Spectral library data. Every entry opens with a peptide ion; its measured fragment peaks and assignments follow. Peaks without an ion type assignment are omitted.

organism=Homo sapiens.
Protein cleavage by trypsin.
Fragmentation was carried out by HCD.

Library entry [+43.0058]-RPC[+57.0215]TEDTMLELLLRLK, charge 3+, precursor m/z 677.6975
147.113 [0.059] <y1>
200.114 [0.290] <b1>
215.139 [0.090] <int(LE-CO)>
243.133 [0.140] <int(LE)>
260.196 [0.066] <y2>
378.278 [0.077] <y6^2>
416.297 [0.155] <y3>
433.794 [0.056] <y7-H2O^2>
442.800 [0.060] <y7^2>
443.179 [0.045] <b7-H2O^2>
452.184 [0.147] <b7^2>
457.197 [0.036] <b3>
496.359 [0.057] <int(LLLR)>
499.340 [0.088] <y8^2>
508.699 [0.041] <b8-H2O^2>
509.199 [0.047] <b8-H2O^2 M+1>
512.358 [0.035] <y4-NH3>
517.704 [0.042] <b8^2>
529.381 [0.545] <y4>
574.248 [0.045] <b9^2>
603.207 [0.066] <int(PC[+57.0215]TED)>
615.384 [0.039] <y10^2>
642.465 [0.763] <y5>
687.288 [0.109] <b5>
755.549 [0.834] <y6>
785.288 [0.049] <b6-NH3>
802.315 [0.374] <b6>
866.583 [0.112] <y7-H2O>
884.592 [1.000] <y7>
885.349 [0.223] <b7-H2O>
903.361 [0.671] <b7>
916.481 [0.036] <y15^2>
997.676 [0.554] <y8>
1006.404 [0.083] <a8>
1017.378 [0.110] <b8-NH3>
1034.402 [0.913] <b8>
1119.495 [0.049] <a9>
1128.710 [0.104] <y9>
1130.466 [0.040] <b9-NH3>
1147.486 [0.174] <b9>
1276.529 [0.311] <b10>
1389.617 [0.063] <b11>
How sure: high

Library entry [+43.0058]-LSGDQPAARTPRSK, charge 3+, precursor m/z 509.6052
129.102 [0.676] <a1>
130.086 [0.087] <y1-NH3>
147.113 [0.142] <y1>
157.097 [0.168] <b1>
487.295 [0.028] <y4>
492.288 [0.155] <y9^2>
547.319 [0.051] <y10-H2O^2>
547.809 [0.067] <y10-NH3^2>
556.320 [0.334] <y10^2>
613.834 [0.055] <y11^2>
642.345 [0.321] <y12^2>
676.854 [0.048] <y13-H2O^2>
677.348 [0.070] <y13-NH3^2>
682.339 [0.031] <b13-NH3^2>
685.860 [1.000] <y13^2>
690.852 [0.121] <b13^2>
How sure: high